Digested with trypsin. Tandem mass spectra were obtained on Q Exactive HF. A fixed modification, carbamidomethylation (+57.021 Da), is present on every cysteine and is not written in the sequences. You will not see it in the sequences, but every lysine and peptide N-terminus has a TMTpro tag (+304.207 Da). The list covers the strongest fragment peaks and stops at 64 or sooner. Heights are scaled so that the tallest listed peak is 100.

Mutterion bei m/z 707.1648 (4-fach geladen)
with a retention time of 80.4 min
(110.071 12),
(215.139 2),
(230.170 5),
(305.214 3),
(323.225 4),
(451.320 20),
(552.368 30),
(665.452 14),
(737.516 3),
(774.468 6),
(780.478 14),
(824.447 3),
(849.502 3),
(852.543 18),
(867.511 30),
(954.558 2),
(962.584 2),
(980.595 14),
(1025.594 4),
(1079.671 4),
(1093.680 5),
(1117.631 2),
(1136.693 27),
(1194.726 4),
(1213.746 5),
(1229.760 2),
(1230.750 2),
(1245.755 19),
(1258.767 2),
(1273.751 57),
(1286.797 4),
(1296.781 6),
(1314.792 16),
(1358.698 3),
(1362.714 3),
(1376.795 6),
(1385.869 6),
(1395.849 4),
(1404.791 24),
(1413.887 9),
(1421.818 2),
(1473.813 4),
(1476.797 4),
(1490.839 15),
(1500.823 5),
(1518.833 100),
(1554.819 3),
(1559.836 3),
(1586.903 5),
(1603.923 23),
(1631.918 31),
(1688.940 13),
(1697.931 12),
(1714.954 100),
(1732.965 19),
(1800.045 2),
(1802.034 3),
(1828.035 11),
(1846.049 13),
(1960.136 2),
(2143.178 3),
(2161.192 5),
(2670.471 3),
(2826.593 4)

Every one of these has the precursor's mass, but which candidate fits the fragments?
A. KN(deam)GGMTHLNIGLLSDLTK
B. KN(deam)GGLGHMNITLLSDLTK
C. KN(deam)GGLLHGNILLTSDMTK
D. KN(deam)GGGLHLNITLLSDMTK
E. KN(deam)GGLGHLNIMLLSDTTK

Option B: KN(deam)GGLGHMNITLLSDLTK. Matched b and y ions by option: 12 for A, 19 for B, 5 for C, 6 for D and 7 for E.

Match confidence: very high
What each peak is: 1714.954 is b11-H2O | 1518.833 is b9 | 1273.751 is b7 | 1631.918 is b10 | 867.511 is y5 | 552.368 is y2 | 1136.693 is b6 | 1404.791 is b8 | 1603.923 is a10 | 451.320 is y1 | 1245.755 is a7 | 1732.965 is b11 | 852.543 is b2 | 1490.839 is a9 | 980.595 is y6 | 665.452 is y3 | 780.478 is y4 | 1846.049 is b12 | 110.071 is imm H | 1828.035 is b12-H2O | 1376.795 is a8 | 2161.192 is b15 | 1093.680 is y7 | 1500.823 is b9-H2O | 1194.726 is y8 | 1079.671 is b5 | 737.516 is b1 | 2143.178 is b15-H2O | 849.502 is y5-H2O | 305.214 is cleaved tag | 962.584 is y6-H2O | 215.139 is int IT